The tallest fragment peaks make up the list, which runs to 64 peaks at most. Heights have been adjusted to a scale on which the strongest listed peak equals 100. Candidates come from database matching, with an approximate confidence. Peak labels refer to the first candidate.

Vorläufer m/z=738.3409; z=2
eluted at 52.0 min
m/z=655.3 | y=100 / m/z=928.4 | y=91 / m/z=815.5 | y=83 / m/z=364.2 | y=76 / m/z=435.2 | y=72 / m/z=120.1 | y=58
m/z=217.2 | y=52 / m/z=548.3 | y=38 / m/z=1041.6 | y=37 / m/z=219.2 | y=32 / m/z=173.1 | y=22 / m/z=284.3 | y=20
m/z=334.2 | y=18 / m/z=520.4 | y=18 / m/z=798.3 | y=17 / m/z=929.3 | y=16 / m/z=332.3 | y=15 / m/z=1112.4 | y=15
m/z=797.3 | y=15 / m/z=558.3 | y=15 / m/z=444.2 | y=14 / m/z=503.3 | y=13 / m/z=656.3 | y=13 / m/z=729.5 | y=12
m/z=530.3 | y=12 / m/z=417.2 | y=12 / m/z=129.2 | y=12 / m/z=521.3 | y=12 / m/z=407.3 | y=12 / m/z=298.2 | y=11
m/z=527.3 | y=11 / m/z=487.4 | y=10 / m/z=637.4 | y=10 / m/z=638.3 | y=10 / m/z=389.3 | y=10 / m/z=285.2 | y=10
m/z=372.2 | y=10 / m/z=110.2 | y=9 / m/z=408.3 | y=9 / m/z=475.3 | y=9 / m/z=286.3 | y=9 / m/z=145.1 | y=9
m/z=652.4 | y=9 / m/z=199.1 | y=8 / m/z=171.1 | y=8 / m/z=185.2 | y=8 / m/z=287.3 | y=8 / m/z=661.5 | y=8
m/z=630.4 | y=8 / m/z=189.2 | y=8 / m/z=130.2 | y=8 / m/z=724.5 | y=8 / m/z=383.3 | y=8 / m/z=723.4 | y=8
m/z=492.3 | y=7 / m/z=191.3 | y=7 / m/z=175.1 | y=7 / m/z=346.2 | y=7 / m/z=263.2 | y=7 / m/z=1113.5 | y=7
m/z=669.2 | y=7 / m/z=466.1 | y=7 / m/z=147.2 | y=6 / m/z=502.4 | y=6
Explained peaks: 147.2 [y1+ +K], 284.3 [y2+ +H], 444.2 [y3+ +C[Carbamidomethyl]], 558.3 [y4+ +N], 655.3 [y5+ +P], 815.5 [y6+ +C[Carbamidomethyl]], 928.4 [y7+ +L], 1041.6 [y8+ +L], 1112.4 [y9+ +A], 630.4 [y10++ +F], 217.2 [b2+ +TD], 364.2 [b3+ +F], 435.2 [b4+ +A], 548.3 [b5+ +L], 661.5 [b6+ +L], 129.2 [y1-H2O+], 638.3 [y5-NH3+], 797.3 [y6-H2O+], 798.3 [y6-NH3+], 199.1 [b2-H2O+], 346.2 [b3-H2O+], 417.2 [b4-H2O+], 530.3 [b5-H2O+], 189.2 [a2+], 407.3 [a4+], 520.4 [a5+], 729.5 [precursor-H2O++], 110.2 [imm. H], 120.1 [imm. F], 656.3 [y5+ isotope], 929.3 [y7+ isotope], 1113.5 [y9+ isotope]
Call: TDFALLC[Carbamidomethyl]PNC[Carbamidomethyl]HK (prob. 99%)
PTMs: carbamidomethylation on C7 and carbamidomethylation on C10
Molecular formula: C63H98N18O19S2
Backbone bonds with an ion: 10 of 11
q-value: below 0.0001

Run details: This sample is of Salmonella phage SPN3US origin. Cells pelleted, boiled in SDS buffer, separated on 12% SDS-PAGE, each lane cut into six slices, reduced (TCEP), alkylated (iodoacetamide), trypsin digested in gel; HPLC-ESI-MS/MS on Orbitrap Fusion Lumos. Sample conditions: material: cells; medium: M9CA medium with glucose. Digestion: trypsin. Acquisition instrument: Orbitrap Fusion Lumos. MS2 resolution: low (0.5 m/z tolerance).